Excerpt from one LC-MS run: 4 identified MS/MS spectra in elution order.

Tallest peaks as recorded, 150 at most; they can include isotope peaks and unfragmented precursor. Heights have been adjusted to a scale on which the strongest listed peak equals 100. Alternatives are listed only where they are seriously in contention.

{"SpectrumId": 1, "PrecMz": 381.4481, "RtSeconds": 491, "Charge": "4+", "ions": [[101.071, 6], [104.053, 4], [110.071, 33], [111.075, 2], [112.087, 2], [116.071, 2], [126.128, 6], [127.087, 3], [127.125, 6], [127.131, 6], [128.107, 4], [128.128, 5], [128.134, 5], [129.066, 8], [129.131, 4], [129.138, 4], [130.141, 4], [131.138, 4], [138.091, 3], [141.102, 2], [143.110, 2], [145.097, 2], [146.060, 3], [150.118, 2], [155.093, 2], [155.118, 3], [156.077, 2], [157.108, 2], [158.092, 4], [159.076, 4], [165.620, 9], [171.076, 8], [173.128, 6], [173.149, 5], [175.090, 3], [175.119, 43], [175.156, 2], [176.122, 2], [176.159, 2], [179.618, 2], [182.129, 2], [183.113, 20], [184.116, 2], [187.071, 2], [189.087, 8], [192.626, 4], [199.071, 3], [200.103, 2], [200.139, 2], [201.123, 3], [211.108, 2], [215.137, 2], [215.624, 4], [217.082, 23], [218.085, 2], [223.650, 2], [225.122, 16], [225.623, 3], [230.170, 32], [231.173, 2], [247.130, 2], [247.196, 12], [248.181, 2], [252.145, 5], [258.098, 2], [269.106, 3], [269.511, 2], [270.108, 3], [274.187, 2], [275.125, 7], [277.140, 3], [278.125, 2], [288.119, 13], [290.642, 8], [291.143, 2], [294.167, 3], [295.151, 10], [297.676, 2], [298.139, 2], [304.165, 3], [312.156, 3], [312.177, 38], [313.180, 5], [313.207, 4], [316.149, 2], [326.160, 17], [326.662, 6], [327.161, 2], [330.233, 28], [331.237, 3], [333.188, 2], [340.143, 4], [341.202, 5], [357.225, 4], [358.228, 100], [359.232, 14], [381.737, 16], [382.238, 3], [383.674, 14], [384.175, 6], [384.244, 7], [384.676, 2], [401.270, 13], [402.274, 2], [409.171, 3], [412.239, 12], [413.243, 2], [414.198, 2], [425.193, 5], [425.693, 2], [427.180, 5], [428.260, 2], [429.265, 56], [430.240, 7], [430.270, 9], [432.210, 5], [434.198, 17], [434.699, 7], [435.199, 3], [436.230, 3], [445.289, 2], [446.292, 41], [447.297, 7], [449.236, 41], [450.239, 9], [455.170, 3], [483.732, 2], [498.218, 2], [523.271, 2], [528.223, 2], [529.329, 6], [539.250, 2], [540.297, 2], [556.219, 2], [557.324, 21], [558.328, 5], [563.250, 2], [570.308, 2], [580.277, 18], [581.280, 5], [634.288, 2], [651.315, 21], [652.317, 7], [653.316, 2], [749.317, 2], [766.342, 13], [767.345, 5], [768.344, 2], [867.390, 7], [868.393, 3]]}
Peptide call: [+229.1629]-QAQVTDAMHHR
Estimated probability: 0.99
Mods: a TMT 6/10/11-plex tag on the N-terminus
Precursor error: -2.6 ppm
Intensity explained: 78%
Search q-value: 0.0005
Species: Chaetomium thermophilum
Observed mass: 1521.763 Da
Fragment assignments:
  101.07 immonium Q
  104.05 immonium M
  110.07 immonium H
  111.08 immonium H isotope
  112.09 immonium R-17
  126.13 tag reporter
  127.13 tag reporter
  127.13 tag reporter
  128.13 tag reporter
  128.13 tag reporter
  129.13 tag reporter
  129.14 tag reporter
  130.14 tag reporter
  131.14 tag reporter
  157.11 y1-18
  158.09 y1-17
  159.08 int DA-28
  173.13 int VT-28
  175.12 y1
  176.12 y1 isotope
  183.11 int VT-18
  184.12 int VT-18 isotope
  187.07 int DA
  189.09 int TD-28
  199.07 int TD-18
  200.10 int AQ
  201.12 int VT
  217.08 int TD
  218.09 int TD isotope
  225.12 y3^2+
  225.62 y3^2+ isotope
  230.17 tag ion
  231.17 tag ion isotope
  247.13 int HH-28
  269.11 int MH
  270.11 int TDA-18
  275.13 int HH
  288.12 int TDA
  290.64 y4^2+
  291.14 y4^2+ isotope
  294.17 y2-18
  295.15 y2-17
  298.14 int VTD-18
  312.18 y2
  313.18 y2 isotope
  316.15 int VTD
  326.16 y5^2+
  326.66 y5^2+ isotope
  327.16 y5^2+ 2nd isotope
  330.23 a1
  331.24 a1 isotope
  340.14 int AMH
  358.23 b1
  359.23 b1 isotope
  383.67 y6^2+
  384.18 y6^2+ isotope
  384.68 y6^2+ 2nd isotope
  401.27 a2
  402.27 a2 isotope
  412.24 b2-17
  413.24 b2-17 isotope
  425.19 y7-18^2+
  425.69 y7-18^2+ isotope
  429.27 b2
  430.27 b2 isotope
  432.21 y3-17
  434.20 y7^2+
  434.70 y7^2+ isotope
  435.20 y7^2+ 2nd isotope
  449.24 y3
  450.24 y3 isotope
  455.17 int DAMH
  483.73 y8^2+
  529.33 a3
  539.25 y9-17^2+
  540.30 b3-17
  557.32 b3
  558.33 b3 isotope
  563.25 y4-17
  580.28 y4
  581.28 y4 isotope
  634.29 y5-17
  651.32 y5
  652.32 y5 isotope
  653.32 y5 2nd isotope
  749.32 y6-17
  766.34 y6
  767.35 y6 isotope
  768.34 y6 2nd isotope
  867.39 y7
  868.39 y7 isotope

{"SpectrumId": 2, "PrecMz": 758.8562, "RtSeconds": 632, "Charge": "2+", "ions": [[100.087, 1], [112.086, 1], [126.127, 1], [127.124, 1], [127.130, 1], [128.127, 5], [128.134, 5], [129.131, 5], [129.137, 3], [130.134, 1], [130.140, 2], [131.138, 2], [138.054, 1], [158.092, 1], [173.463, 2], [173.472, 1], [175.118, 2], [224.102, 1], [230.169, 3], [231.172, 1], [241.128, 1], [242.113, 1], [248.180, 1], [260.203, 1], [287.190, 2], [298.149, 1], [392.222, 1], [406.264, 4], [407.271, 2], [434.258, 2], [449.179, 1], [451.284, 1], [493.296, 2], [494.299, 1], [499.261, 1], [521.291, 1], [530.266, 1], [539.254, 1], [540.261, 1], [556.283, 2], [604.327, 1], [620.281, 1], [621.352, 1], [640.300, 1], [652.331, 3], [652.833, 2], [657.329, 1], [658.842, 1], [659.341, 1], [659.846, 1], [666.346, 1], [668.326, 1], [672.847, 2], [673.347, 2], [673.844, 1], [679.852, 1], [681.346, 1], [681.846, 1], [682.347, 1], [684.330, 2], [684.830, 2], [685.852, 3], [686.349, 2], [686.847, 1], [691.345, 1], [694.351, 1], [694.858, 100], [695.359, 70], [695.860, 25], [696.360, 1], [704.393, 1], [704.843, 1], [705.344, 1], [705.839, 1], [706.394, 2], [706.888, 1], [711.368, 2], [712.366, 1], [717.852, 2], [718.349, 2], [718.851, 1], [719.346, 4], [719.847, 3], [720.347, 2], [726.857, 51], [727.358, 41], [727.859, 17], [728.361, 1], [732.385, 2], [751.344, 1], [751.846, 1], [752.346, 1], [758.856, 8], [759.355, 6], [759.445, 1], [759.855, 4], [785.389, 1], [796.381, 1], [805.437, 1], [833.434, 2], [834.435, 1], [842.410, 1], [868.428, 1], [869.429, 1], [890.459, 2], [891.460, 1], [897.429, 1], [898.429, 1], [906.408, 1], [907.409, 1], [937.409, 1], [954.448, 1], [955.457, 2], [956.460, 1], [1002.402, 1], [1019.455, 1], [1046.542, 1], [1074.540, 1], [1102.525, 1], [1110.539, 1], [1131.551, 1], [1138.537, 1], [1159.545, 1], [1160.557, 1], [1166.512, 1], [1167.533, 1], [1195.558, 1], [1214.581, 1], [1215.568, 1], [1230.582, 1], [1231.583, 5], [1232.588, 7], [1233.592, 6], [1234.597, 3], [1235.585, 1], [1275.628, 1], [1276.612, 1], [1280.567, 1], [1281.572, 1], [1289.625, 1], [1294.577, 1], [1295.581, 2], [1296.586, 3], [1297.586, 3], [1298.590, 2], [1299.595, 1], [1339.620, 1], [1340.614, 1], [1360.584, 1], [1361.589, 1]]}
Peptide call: [+229.1629]-GFSM[+15.9949]QTGPSGM[+15.9949]R
Estimated probability: 0.90
Mods: a TMT 6/10/11-plex tag on the N-terminus, oxidation on M4 and oxidation on M11
Precursor error: -2.3 ppm
Intensity explained: 38%
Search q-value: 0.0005
Species: Chaetomium thermophilum
Observed mass: 1515.698 Da
Fragment assignments:
  112.09 immonium R-17
  126.13 tag reporter
  127.12 tag reporter
  127.13 tag reporter
  128.13 tag reporter
  128.13 tag reporter
  129.13 tag reporter
  129.14 tag reporter
  130.13 tag reporter
  130.14 tag reporter
  131.14 tag reporter
  158.09 y1-17
  175.12 y1
  230.17 tag ion
  231.17 tag ion isotope
  287.19 b1
  406.26 a2
  407.27 a2 isotope
  434.26 b2
  449.18 y4-17
  493.30 a3
  494.30 a3 isotope
  499.26 y5-64
  521.29 b3
  556.28 y6-64
  604.33 b4-64
  620.28 y6
  657.33 y7-64
  668.33 b4
  726.86 p-64^2+
  727.36 p-64^2+ isotope
  727.86 p-64^2+ 2nd isotope
  728.36 p-64^2+ 3rd isotope
  732.39 b5-64
  758.86 p^2+
  759.36 p^2+ isotope
  759.86 p^2+ 2nd isotope
  785.39 y8-64
  796.38 b5
  833.43 b6-64
  834.44 b6-64 isotope
  890.46 b7-64
  891.46 b7-64 isotope
  897.43 b6
  898.43 b6 isotope
  954.45 b7
  1019.46 y10-64
  1074.54 b9-64
  1110.54 a9
  1138.54 b9
  1195.56 b10

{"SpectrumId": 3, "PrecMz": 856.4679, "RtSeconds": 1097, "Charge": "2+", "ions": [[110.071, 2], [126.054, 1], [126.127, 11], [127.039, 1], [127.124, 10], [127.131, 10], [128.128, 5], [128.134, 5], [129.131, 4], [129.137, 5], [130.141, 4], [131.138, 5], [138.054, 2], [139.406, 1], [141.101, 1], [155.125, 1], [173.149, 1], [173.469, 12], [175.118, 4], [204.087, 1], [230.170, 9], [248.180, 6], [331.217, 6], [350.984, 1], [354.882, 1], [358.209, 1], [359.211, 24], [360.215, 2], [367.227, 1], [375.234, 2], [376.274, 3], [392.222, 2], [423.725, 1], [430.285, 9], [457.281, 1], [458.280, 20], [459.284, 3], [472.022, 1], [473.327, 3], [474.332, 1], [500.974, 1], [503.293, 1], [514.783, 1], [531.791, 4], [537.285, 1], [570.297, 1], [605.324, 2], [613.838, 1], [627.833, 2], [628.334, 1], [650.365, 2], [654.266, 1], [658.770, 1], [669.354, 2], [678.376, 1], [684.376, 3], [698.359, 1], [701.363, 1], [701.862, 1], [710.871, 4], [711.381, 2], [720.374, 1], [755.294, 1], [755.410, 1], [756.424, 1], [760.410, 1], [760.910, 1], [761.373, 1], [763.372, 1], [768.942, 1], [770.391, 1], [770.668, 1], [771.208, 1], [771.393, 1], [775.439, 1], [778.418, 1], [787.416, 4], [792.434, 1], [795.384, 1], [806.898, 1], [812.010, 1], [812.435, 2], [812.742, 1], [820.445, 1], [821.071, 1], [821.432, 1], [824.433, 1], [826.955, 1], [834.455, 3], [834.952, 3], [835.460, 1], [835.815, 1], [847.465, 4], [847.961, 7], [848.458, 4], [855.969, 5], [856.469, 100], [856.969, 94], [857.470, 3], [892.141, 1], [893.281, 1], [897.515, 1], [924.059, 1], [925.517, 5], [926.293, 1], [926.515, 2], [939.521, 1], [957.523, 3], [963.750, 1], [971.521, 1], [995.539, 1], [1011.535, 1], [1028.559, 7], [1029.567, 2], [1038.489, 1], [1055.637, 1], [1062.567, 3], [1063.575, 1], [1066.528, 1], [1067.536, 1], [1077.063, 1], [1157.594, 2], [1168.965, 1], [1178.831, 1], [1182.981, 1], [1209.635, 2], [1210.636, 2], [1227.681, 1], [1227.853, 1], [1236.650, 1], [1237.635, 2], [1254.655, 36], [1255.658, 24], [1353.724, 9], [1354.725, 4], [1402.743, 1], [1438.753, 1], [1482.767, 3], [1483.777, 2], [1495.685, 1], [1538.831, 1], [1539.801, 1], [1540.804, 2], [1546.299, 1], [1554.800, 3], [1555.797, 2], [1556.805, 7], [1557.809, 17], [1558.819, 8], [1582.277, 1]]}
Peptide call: [+229.1629]-EVPEAGIHFQTVR
Estimated probability: 0.99
Mods: a TMT 6/10/11-plex tag on the N-terminus
Precursor error: -2.5 ppm
Intensity explained: 77%
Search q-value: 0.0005
Species: Chaetomium thermophilum
Observed mass: 1710.921 Da
Fragment assignments:
  110.07 immonium H
  126.13 tag reporter
  127.12 tag reporter
  127.13 tag reporter
  128.13 tag reporter
  128.13 tag reporter
  129.13 tag reporter
  129.14 tag reporter
  130.14 tag reporter
  131.14 tag reporter
  175.12 y1
  230.17 tag ion
  331.22 a1
  358.21 y3-17
  359.21 b1
  360.22 b1 isotope
  375.23 y3
  430.29 a2
  458.28 b2
  459.28 b2 isotope
  503.29 y4
  514.78 y9^2+
  531.79 b8^2+
  570.30 y10-18^2+
  605.32 b9^2+
  627.83 y11^2+
  628.33 y11^2+ isotope
  650.37 y5
  669.35 b10^2+
  684.38 b4
  710.87 b11-18^2+
  755.41 b5
  760.41 b12-18^2+
  760.91 b12-18^2+ isotope
  770.39 y6-17
  771.39 y6-17 isotope
  787.42 y6
  812.44 b6
  847.47 p-18^2+
  847.96 p-17^2+
  848.46 p-17^2+ isotope
  856.47 p^2+
  856.97 p^2+ isotope
  857.47 p^2+ 2nd isotope
  897.52 a7
  925.52 b7
  926.52 b7 isotope
  939.52 y8-18
  957.52 y8
  1011.54 y9-17
  1028.56 y9
  1029.57 y9 isotope
  1062.57 b8
  1063.58 b8 isotope
  1157.59 y10
  1209.64 b9
  1210.64 b9 isotope
  1236.65 y11-18
  1237.64 y11-17
  1254.66 y11
  1255.66 y11 isotope
  1353.72 y12
  1354.73 y12 isotope
  1438.75 b11

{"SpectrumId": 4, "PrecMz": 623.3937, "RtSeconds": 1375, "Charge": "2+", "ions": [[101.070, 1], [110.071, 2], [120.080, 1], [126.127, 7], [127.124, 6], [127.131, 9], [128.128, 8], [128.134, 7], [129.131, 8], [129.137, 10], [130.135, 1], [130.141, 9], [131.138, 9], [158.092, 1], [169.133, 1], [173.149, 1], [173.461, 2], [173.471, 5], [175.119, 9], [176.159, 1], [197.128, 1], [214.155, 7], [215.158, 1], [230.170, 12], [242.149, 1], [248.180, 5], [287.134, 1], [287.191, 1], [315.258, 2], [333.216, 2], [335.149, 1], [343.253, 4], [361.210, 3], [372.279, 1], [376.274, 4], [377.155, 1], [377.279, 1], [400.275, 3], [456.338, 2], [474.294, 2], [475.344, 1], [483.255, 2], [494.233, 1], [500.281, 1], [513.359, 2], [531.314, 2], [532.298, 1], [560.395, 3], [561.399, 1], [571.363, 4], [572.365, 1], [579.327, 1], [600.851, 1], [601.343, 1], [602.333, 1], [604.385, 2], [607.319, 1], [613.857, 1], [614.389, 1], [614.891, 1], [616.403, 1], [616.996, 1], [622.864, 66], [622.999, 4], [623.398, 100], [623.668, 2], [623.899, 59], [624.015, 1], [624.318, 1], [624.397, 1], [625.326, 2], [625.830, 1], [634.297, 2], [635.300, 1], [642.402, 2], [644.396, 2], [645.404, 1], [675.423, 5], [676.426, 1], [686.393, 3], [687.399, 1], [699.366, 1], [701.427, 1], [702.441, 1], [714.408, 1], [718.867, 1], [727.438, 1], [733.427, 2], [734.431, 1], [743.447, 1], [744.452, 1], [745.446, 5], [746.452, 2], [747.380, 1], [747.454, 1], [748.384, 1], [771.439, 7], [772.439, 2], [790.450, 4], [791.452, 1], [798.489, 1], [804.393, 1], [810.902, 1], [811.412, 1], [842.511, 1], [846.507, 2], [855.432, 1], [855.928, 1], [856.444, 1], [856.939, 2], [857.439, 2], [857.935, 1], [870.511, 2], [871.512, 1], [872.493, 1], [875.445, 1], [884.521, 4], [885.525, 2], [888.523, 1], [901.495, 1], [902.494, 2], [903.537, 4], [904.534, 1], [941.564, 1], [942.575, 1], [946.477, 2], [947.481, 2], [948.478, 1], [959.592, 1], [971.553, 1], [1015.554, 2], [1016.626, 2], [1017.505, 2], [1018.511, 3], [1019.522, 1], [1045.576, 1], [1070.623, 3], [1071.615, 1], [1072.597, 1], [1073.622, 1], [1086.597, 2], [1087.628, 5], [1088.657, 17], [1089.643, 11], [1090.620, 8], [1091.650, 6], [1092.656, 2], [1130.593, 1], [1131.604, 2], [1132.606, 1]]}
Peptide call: [+229.1629]-GLLEEVK[+229.1629]
Estimated probability: 0.90
Mods: a TMT 6/10/11-plex tag on the N-terminus and a TMT 6/10/11-plex tag on K7
Precursor error: -1.4 ppm
Intensity explained: 49%
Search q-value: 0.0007
Observed mass: 1244.773 Da
Fragment assignments:
  126.13 tag reporter
  127.12 tag reporter
  127.13 tag reporter
  128.13 tag reporter
  128.13 tag reporter
  129.13 tag reporter
  129.14 tag reporter
  130.14 tag reporter
  130.14 tag reporter
  131.14 tag reporter
  230.17 tag ion
  287.19 b1
  372.28 a2
  376.27 y1
  377.28 y1 isotope
  400.28 b2
  475.34 y2
  513.36 b3
  604.39 y3
  614.39 p-18^2+
  614.89 p-18^2+ isotope
  623.40 p^2+
  623.90 p^2+ isotope
  624.40 p^2+ 2nd isotope
  642.40 b4
  733.43 y4
  734.43 y4 isotope
  743.45 a5
  744.45 a5 isotope
  771.44 b5
  772.44 b5 isotope
  842.51 a6
  846.51 y5
  870.51 b6
  871.51 b6 isotope
  959.59 y6
Looks chimeric with: [+229.1629]-MLGLTPVER, charge 2, m/z 622.86; its peaks: y1 175.12, b2 474.29, y4 500.28, b3 531.31, b4 644.40, y6 714.41, b5 745.45, y8 884.52, b7 941.56

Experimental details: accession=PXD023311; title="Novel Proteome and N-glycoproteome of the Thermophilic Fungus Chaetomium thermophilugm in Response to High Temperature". The origin of the sample is Thermochaetoides thermophila. Sample conditions: strain: CGMCC 3.17990; material: mycelium; medium: CCM medium; time: 3 days growth; temperature: 30, 50 and 55 °C mixed in one TMT set; fraction: 16. The proteins were cleaved with trypsin. Mass spectrometer: Q Exactive Plus. Fragmentation method: HCD.